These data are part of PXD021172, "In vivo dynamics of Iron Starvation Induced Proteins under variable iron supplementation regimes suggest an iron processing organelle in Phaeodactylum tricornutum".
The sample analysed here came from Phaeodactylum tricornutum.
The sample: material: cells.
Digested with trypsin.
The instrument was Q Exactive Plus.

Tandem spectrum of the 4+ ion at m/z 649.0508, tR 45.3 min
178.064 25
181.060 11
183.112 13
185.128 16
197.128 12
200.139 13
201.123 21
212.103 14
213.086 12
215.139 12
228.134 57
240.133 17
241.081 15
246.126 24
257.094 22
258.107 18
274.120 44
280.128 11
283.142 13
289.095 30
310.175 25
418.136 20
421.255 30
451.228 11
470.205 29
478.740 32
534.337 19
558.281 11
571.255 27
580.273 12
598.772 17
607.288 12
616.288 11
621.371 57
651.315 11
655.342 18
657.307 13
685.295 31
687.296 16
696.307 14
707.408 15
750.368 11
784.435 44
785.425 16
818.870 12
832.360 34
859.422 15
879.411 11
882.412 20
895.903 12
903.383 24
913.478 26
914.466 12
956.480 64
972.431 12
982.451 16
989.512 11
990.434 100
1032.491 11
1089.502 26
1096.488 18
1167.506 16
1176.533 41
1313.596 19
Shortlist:
1. LC(+57.02)QEVAEHELAHSVSAFNTC(+57.02)YK (99%)
Modified residues: carbamidomethylation on C2 and carbamidomethylation on C20
Molecular formula: C111H169N31O37S2
Theoretical neutral mass: 2592.1737 Da
Share of listed intensity explained: 35%
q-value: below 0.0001
From protein: mitochondrial processing peptidase (PHATRDRAFT_20787, B7G150)
Residues: 321-342
Taxon: Phaeodactylum tricornutum
Order taken from the database: L1-C2, Q3-V5, A6-E7, H8-A11, S15-A16, Y21-K22
Annotation:
- 246.126: a2
- 274.120: b2
- 310.175: y2
- 418.136: int. C(+57.02)QE
- 451.228: int. HELA
- 470.205: y3
- 571.255: y4
- 657.307: y11^2+
- 685.295: y5
- 832.360: y6
- 882.412: y15^2+
- 972.431: y8-H2O
- 982.451: y17^2+
- 990.434: y8
- 1089.502: y9
- 1176.533: y10
- 1313.596: y11